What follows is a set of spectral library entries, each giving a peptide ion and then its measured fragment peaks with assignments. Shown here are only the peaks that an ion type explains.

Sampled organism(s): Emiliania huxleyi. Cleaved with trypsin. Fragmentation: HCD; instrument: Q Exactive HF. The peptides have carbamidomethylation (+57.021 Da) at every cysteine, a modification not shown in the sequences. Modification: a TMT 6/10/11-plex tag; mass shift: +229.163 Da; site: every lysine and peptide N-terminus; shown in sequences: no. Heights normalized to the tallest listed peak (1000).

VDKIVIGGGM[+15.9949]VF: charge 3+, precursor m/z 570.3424
649.416; 984 "b9 2+"
620.906; 364 "b8 2+"
592.395; 151 "b7 2+"
563.884; 312 "b6 2+"
507.342; 927 "b5 2+"
457.808; 773 "b4 2+"
444.266; 214 "b2"
401.266; 311 "b3 2+"
329.239; 114 "b1"
301.244; 87 "a1"
265.155; 113 "y2"
230.170; 825 "tag ion"
171.113; 50 "int IG"
166.087; 469 "y1"
143.118; 83 "int IG-CO"
120.081; 1000 "imm(F)"
Estimated probability: 0.99

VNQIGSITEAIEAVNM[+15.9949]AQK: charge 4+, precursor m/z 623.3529
941.559; 68 "b7"
828.479; 169 "b6"
810.468; 203 "b6-H2O"
741.446; 132 "b5"
684.425; 215 "b4"
656.430; 66 "a4"
575.372; 462 "y3"
571.341; 1000 "b3"
543.346; 145 "a3"
504.334; 184 "y2"
487.308; 131 "y2-NH3"
443.282; 268 "b2"
385.208; 65 "int AIEA"
376.276; 708 "y1"
371.227; 71 "int IGSI"
329.239; 253 "b1"
314.171; 162 "int EAI"
302.135; 175 "int TEA"
301.244; 94 "a1"
230.170; 767 "tag ion"
102.055; 80 "imm(E)"
Estimated probability: 0.90

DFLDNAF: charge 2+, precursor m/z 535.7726
834.420; 94 "b5"
720.377; 378 "b4"
605.350; 228 "b3"
577.355; 86 "a3"
492.266; 654 "b2"
464.271; 219 "a2"
345.197; 417 "b1"
317.203; 25 "a1"
237.124; 49 "y2"
230.170; 402 "tag ion"
230.077; 80 "int DN"
229.119; 24 "int LD"
186.088; 30 "int NA"
166.087; 458 "y1"
158.093; 54 "int NA-CO"
120.081; 1000 "imm(F)"
Estimated probability: 0.95

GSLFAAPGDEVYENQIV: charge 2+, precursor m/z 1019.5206
1174.594; 78 "b10"
776.451; 757 "b6"
748.456; 124 "a6"
705.414; 1000 "b5"
677.419; 189 "a5"
634.377; 1000 "b4"
606.382; 305 "a4"
498.220; 117 "int PGDEV"
487.308; 620 "b3"
459.313; 274 "a3"
407.157; 72 "int YEN"
399.152; 529 "int PGDE"
374.224; 453 "b2"
372.152; 71 "int ENQ"
356.193; 134 "int NQI"
354.141; 118 "int ENQ-H2O"
346.229; 154 "a2"
341.219; 87 "y3-H2O"
287.192; 130 "b1"
270.109; 675 "int PGD"
230.171; 582 "tag ion"
136.076; 849 "imm(Y)"
120.081; 96 "imm(F)"
118.087; 98 "y1"
101.072; 82 "imm(Q)"
Estimated probability: 0.99